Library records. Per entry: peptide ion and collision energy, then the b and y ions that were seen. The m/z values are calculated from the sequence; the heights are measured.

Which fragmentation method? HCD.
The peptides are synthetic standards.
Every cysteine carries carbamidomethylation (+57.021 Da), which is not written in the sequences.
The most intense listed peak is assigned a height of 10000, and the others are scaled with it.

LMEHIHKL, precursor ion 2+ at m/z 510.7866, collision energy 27
132.10 : 300 = y1
245.13 : 2100 = b2
260.20 : 3101 = y2
324.20 : 400 = y5^2+
374.17 : 600 = b3
381.19 : 200 = b6^2+
388.72 : 1600 = y6^2+
397.26 : 2600 = y3
445.24 : 10000 = b7^2+
454.24 : 7798 = y7^2+
624.32 : 1600 = b5
647.40 : 2400 = y5
761.38 : 2700 = b6
776.44 : 5298 = y6
889.47 : 300 = b7
907.48 : 2100 = y7

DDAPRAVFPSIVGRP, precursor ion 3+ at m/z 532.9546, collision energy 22
116.07 : 200 = y1
214.63 : 200 = y4^2+
231.06 : 700 = b2
271.18 : 500 = y5^2+
302.10 : 400 = b3
313.65 : 100 = b6^2+
329.19 : 2400 = y3
363.22 : 10000 = y7^2+
428.26 : 3999 = y4
436.72 : 900 = b8^2+
436.75 : 800 = y8^2+
485.24 : 800 = b9^2+
528.76 : 700 = b10^2+
541.35 : 1600 = y5
626.29 : 200 = b6
628.38 : 1801 = y6
634.84 : 200 = b12^2+
648.38 : 1100 = y12^2+
683.90 : 400 = y13^2+
725.36 : 1300 = b7
725.43 : 1500 = y7
741.40 : 300 = b14^2+
872.43 : 4099 = b8
1056.51 : 600 = b10
1169.59 : 300 = b11

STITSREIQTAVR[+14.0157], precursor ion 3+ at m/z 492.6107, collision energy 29
189.09 : 1100 = b2
189.13 : 200 = y1
288.20 : 100 = y2
359.24 : 300 = y3
460.29 : 900 = y4
493.79 : 200 = y8^2+
537.31 : 1801 = y9^2+
587.83 : 10000 = y10^2+
644.37 : 7998 = y11^2+
694.90 : 300 = y12^2+
701.43 : 100 = y6
775.39 : 400 = b7
830.47 : 100 = y7
888.48 : 200 = b8

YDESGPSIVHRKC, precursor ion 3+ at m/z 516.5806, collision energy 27
179.05 : 300 = y1
279.10 : 3501 = b2
300.66 : 100 = y4^2+
307.14 : 200 = y2
350.19 : 200 = y5^2+
408.14 : 600 = b3
463.24 : 400 = y3
495.17 : 200 = b4
498.77 : 1500 = y8^2+
527.28 : 3701 = y9^2+
570.80 : 6001 = y10^2+
600.30 : 900 = y4
635.32 : 9702 = y11^2+
692.84 : 10000 = y12^2+
699.37 : 900 = y5
812.46 : 100 = y6

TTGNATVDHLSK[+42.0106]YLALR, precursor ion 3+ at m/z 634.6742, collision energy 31
203.10 : 1700 = b2
359.24 : 600 = y3
374.17 : 100 = b4
472.32 : 700 = y4
571.84 : 1500 = y9^2+
629.35 : 900 = y10^2+
635.39 : 1000 = y5
678.89 : 1200 = y11^2+
729.41 : 3601 = y12^2+
764.93 : 2400 = y13^2+
805.49 : 400 = y6
821.95 : 1400 = y14^2+
850.46 : 10000 = y15^2+
892.53 : 3101 = y7
900.98 : 1200 = y16^2+
1005.61 : 1600 = y8
1142.67 : 700 = y9
1257.69 : 1300 = y10
1356.76 : 300 = y11
1457.81 : 100 = y12

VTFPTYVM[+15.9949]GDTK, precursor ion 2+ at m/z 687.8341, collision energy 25
147.11 : 200 = y1
201.12 : 1899 = b2
248.16 : 1200 = y2
348.19 : 200 = b3
420.21 : 300 = y4
445.24 : 100 = b4
465.72 : 100 = y8^2+
514.24 : 9502 = y9^2+
567.24 : 500 = y5
587.78 : 10000 = y10^2+
638.30 : 200 = y11^2+
666.31 : 800 = y6
829.38 : 800 = y7
930.42 : 1100 = y8
1027.48 : 8599 = y9
1174.54 : 1600 = y10
1275.59 : 200 = y11

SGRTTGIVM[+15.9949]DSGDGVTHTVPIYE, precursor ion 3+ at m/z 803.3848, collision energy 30
148.06 : 3201 = y1
301.16 : 200 = b3
311.12 : 10000 = y2
386.72 : 200 = b8^2+
460.24 : 400 = b9^2+
503.26 : 300 = b5
521.26 : 4900 = y4
560.28 : 300 = b6
561.27 : 500 = b11^2+
673.36 : 1801 = b7
675.80 : 200 = b14^2+
772.43 : 1600 = b8
844.39 : 1300 = b17^2+
894.91 : 4900 = b18^2+
919.47 : 500 = b9
944.45 : 6001 = b19^2+
959.48 : 400 = y8
992.97 : 1700 = b20^2+
1034.49 : 800 = b10
1049.52 : 3501 = b21^2+
1131.05 : 400 = b22^2+
1293.57 : 600 = b13
1449.66 : 500 = b15
1489.68 : 300 = y14
1550.71 : 400 = b16

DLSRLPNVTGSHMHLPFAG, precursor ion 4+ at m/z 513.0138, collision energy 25
147.08 : 800 = y2
229.12 : 1300 = b2
341.70 : 100 = b6^2+
391.20 : 800 = y4
448.25 : 200 = b8^2+
472.25 : 200 = b4
488.91 : 100 = y14^3+
498.78 : 100 = b9^2+
515.92 : 100 = b14^3+
527.25 : 200 = y10^2+
553.62 : 700 = b15^3+
577.77 : 700 = y11^2+
578.64 : 200 = y16^3+
585.34 : 400 = b5
585.97 : 600 = b16^3+
607.65 : 10000 = y17^3+
627.31 : 200 = y12^2+
634.99 : 2600 = b17^3+
639.33 : 100 = b12^2+
645.34 : 200 = y18^3+
658.67 : 500 = b18^3+
684.33 : 300 = y13^2+
732.86 : 300 = y14^2+
773.38 : 400 = b14^2+
796.43 : 200 = b7
829.93 : 700 = b15^2+

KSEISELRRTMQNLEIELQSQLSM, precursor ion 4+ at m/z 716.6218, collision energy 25
150.06 : 3225 = y1
237.09 : 10000 = y2
350.17 : 1613 = y3
565.27 : 323 = y5
605.98 : 645 = b15^3+
643.68 : 1613 = b16^3+
666.36 : 645 = b11^2+
686.69 : 6772 = b17^3+
724.39 : 3872 = b18^3+
730.39 : 1613 = b12^2+
730.72 : 323 = y18^3+
767.07 : 8711 = b19^3+
796.08 : 3872 = b20^3+
838.77 : 9033 = b21^3+
876.47 : 7417 = b22^3+
905.48 : 1936 = b23^3+
908.47 : 645 = b15^2+
965.01 : 323 = b16^2+
1029.54 : 1613 = b17^2+
1086.08 : 1613 = b18^2+
1150.11 : 645 = b19^2+
1193.62 : 323 = b20^2+
1257.65 : 645 = b21^2+

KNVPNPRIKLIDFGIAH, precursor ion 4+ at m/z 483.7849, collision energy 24
156.08 : 10000 = y1
227.11 : 1428 = y2
397.22 : 2856 = y4
425.27 : 2856 = b11^3+
463.62 : 5713 = b12^3+
524.32 : 2856 = b9^2+
530.98 : 4285 = y14^3+
531.65 : 1428 = b14^3+
544.29 : 4285 = y5
564.00 : 2856 = y15^3+
602.01 : 5713 = y16^3+
659.31 : 2856 = y6
795.96 : 2856 = y14^2+
796.97 : 1428 = b14^2+

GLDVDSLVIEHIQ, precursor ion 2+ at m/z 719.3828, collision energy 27
147.08 : 1000 = y1
171.11 : 3000 = b2
260.16 : 400 = y2
286.14 : 10000 = b3
385.21 : 2200 = b4
397.22 : 2300 = y3
500.24 : 1500 = b5
526.26 : 2200 = y4
587.27 : 1000 = b6
589.81 : 600 = b11^2+
639.35 : 4600 = y5
700.35 : 1700 = b7
738.41 : 4600 = y6
799.42 : 1300 = b8
851.50 : 1600 = y7
912.50 : 300 = b9
938.53 : 3101 = y8
1041.55 : 200 = b10
1053.56 : 6602 = y9
1152.63 : 1600 = y10
1178.61 : 600 = b11
1267.65 : 2400 = y11
1291.69 : 700 = b12

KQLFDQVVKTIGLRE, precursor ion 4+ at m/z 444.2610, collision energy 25
148.06 : 700 = y1
237.64 : 500 = y4^2+
257.16 : 500 = b2
304.16 : 1000 = y2
305.86 : 300 = y8^3+
316.67 : 700 = b5^2+
338.88 : 300 = y9^3+
370.24 : 5801 = b3
380.70 : 700 = b6^2+
408.75 : 4700 = y7^2+
417.25 : 1200 = y3
458.28 : 10000 = y8^2+
474.27 : 8599 = y4
507.82 : 8599 = y9^2+
517.31 : 2700 = b4
571.85 : 2700 = y10^2+
587.35 : 2200 = y5
594.34 : 1600 = b10^2+
629.36 : 2700 = y11^2+
632.34 : 3701 = b5
688.40 : 6602 = y6
702.90 : 500 = y12^2+
760.40 : 2700 = b6
816.49 : 1700 = y7
915.56 : 300 = y8
958.54 : 300 = b8

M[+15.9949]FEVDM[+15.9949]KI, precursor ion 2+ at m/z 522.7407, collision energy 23
132.10 : 500 = y1
260.20 : 400 = y2
295.11 : 1000 = b2
407.23 : 1000 = y3
424.15 : 1200 = b3
457.19 : 600 = b7^2+
522.26 : 1000 = y4
523.22 : 10000 = b4
621.33 : 1100 = y5
638.25 : 600 = b5
750.37 : 2100 = y6
897.44 : 300 = y7

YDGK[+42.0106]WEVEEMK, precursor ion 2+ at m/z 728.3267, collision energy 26
147.11 : 800 = y1
278.15 : 1400 = y2
279.10 : 1899 = b2
336.12 : 400 = b3
407.20 : 1000 = y3
506.22 : 2200 = b4
536.24 : 2000 = y4
560.77 : 500 = y8^2+
589.28 : 700 = y9^2+
635.31 : 1899 = y5
646.79 : 200 = y10^2+
692.30 : 600 = b5
764.35 : 3899 = y6
821.35 : 400 = b6
920.41 : 400 = b7
950.43 : 10000 = y7
1049.46 : 200 = b8
1120.53 : 500 = y8
1177.56 : 3301 = y9
1292.58 : 1500 = y10